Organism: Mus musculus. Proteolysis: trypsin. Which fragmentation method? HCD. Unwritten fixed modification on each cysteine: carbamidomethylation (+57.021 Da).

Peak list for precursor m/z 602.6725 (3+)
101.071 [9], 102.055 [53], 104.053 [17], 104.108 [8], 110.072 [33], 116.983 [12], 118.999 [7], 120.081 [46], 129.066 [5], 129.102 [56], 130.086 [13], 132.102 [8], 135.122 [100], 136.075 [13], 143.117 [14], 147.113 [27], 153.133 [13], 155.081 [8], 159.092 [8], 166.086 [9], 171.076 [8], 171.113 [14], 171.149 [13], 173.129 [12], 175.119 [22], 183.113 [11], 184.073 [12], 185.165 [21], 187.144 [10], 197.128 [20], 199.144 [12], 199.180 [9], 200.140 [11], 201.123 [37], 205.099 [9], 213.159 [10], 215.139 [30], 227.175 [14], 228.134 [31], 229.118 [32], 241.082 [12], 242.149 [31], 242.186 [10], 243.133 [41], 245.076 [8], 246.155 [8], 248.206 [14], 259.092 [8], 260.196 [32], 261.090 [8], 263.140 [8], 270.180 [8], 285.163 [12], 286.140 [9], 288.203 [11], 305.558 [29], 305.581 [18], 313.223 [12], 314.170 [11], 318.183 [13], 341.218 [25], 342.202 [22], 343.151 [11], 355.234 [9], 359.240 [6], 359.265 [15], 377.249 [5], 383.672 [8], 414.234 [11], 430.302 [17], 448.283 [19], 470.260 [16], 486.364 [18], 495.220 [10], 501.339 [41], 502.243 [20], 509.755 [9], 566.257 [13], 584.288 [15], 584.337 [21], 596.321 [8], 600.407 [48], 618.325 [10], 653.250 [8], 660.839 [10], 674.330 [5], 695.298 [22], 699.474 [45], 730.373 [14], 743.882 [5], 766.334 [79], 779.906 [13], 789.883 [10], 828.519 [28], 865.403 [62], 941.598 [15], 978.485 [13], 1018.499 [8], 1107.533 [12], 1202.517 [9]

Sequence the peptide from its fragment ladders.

Neutral mass 1804.996 Da (precursor m/z 602.6725, 3+).

For the y series, read from the C-terminus and start from water plus a proton (19.018):
y1 147.113: +128.095 = K
y2 260.196: +113.083 = L/I
y3 359.265: +99.069 = V
y4 430.302: +71.037 = A
y5 501.339: +71.037 = A
y6 600.407: +99.068 = V
y7 699.474: +99.067 = V
y8 828.519: +129.045 = E
y9 941.598: +113.079 = L/I
Remainder from the last y ion to MH+: 864.40 = residues not identified by this step

b-ion series, N-terminus onward, starting at 1.007 (a proton):
b2 229.118: +228.111 = a gap that fits D + L/I, or E + V, or M + P (order open)
b4 495.220: +266.102 = a gap that fits E + H (order open)
b5 566.257: +71.037 = A
b6 695.298: +129.041 = E
b7 766.334: +71.036 = A
b8 865.403: +99.069 = V
b9 978.485: +113.082 = L/I
b10 1107.533: +129.048 = E

These singly charged ions give only part of the sequence: <228.111><266.102>AEAVLEVVAAVLK. Read L as L or I.

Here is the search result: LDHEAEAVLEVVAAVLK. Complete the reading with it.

LD accounts for the 228.111 gap (calc. 228.111).
HE accounts for the 266.102 gap (calc. 266.102).
Its calculated mass is 1804.993 Da, and the precursor gives 1804.996.

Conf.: confident
Fragment matches: 102.06 [immonium E], 110.07 [immonium H], 129.10 [y1-H2O], 130.09 [y1-NH3], 147.11 [y1], 201.12 [a2], 229.12 [b2], 242.15 [int VAA], 242.19 [y2-H2O], 260.20 [y2], 270.18 [int VVA], 341.22 [int VVAA], 342.20 [int VLE], 355.23 [int AAVL], 359.27 [y3], 383.67 [b7²⁺], 430.30 [y4], 495.22 [b4], 501.34 [y5], 566.26 [b5], 600.41 [y6], 695.30 [b6], 699.47 [y7], 766.33 [b7], 828.52 [y8], 865.40 [b8], 941.60 [y9], 978.49 [b9], 1107.53 [b10]